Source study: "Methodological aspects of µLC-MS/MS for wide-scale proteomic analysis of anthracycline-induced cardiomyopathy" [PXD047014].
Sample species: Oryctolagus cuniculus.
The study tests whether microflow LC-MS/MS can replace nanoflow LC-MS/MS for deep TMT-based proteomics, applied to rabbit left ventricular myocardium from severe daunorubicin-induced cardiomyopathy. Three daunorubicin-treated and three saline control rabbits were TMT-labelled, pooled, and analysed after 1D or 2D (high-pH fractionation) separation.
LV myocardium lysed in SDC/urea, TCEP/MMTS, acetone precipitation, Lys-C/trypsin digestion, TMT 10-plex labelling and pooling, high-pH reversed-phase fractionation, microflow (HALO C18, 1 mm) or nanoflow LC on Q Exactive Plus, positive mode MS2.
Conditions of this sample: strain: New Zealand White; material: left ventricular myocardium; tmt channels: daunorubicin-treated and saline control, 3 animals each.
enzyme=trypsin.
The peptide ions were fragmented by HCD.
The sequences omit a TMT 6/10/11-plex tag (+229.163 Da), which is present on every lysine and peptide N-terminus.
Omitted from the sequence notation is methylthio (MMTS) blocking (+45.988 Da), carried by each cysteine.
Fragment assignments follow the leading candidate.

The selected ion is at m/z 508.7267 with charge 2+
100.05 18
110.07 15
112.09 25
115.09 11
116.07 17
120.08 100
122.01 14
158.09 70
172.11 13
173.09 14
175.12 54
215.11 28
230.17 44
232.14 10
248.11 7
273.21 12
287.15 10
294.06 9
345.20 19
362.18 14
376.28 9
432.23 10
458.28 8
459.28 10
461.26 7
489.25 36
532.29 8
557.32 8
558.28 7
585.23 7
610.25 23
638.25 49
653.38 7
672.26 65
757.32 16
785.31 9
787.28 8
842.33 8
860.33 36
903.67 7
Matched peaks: y1 +R 175.12, y2 +G 232.14, y5 +GCF 585.23, y6 +S 672.26, b1 +D 345.20, b2 +S 432.23, b3 +G 489.25, b4 +C 638.25, b5 +F 785.31, b6 +G 842.33, y1-NH3 158.09, y2-NH3 215.11, y3-NH3 362.18, a3 461.26, a4 610.25, a5 757.32, internal SGC 294.06, immonium R-NH3 112.09, immonium F 120.08, whole tag 230.17
Match: DSGCFGR
Estimated confidence: 0.99
PTMs: only the fixed ones | Chemical formula: C38[13C]4H66N11[15N]O13S2 | Monoisotopic mass: 1015.4418 Da | Mass error: -2.9 ppm | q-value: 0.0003 | Neutral mass: 1015.439 Da | Order not shown by the fragments: none